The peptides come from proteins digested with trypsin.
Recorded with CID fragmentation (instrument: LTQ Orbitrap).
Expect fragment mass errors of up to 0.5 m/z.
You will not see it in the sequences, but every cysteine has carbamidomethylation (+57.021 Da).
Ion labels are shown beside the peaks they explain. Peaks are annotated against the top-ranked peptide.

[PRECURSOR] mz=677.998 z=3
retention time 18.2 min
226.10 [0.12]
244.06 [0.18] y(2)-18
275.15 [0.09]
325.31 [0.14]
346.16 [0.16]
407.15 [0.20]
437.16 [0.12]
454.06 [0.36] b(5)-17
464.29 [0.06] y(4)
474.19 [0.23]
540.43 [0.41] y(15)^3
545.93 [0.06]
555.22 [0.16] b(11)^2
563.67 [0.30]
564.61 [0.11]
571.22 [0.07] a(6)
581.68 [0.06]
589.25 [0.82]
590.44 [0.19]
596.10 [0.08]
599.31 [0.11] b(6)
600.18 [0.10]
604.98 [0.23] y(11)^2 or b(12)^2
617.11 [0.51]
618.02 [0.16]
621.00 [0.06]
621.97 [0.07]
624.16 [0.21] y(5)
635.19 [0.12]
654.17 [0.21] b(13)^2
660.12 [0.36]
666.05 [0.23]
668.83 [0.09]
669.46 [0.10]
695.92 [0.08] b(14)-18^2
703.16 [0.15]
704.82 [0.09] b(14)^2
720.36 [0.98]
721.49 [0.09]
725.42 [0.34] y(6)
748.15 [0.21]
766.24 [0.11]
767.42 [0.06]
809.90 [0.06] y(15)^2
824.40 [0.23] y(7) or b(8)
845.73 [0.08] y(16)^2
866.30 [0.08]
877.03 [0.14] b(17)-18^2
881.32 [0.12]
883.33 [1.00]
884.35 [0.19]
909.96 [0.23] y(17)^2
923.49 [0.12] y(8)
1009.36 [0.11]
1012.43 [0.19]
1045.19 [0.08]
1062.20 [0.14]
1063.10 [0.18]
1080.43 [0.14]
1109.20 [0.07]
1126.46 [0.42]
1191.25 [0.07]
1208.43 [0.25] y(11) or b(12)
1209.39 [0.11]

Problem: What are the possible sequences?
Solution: NVEAGQKPDAVVVTCSDSR
Confidence: secure
Alternatives: none found

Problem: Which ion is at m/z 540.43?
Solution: m/z 540.43 is labelled y(15)^3, which refers to the last 15 residues (GQKPDAVVVTCSDSR), charge 3+.

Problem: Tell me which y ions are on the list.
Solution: y4, y5, y6, y8, y15, y16 and y17.

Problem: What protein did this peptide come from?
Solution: Carbonic anhydrase (LNN31_16915, A0ABY6HDR2, Acetobacterium wieringae), residues 41 to 59; the same sequence is also encoded elsewhere (other genes: 1).

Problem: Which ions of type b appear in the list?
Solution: b6, b11, b13 and b14.